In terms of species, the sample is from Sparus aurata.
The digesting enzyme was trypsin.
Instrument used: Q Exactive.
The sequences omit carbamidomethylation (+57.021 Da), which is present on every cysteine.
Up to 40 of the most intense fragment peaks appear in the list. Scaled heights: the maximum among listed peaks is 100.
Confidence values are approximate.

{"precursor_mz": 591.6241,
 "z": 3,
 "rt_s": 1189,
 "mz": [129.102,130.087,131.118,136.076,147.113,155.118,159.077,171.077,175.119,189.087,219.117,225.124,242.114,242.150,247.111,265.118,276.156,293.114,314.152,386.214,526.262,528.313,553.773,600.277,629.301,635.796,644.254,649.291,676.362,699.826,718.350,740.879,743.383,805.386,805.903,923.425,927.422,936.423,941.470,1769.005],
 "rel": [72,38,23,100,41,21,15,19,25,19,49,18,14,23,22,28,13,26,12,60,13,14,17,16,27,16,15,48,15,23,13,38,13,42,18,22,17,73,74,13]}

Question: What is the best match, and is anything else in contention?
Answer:
1. YEEHVREQQAQVEK - confident, 99%

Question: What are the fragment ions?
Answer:
mz,ion
147.113,y1
276.156,y2
676.362,y11++
740.879,y12++
293.114,b2
600.277,b9++
635.796,b10++
699.826,b11++
129.102,y1-H2O
130.087,y1-NH3
941.470,y8-H2O
265.118,a2
136.076,immonium Y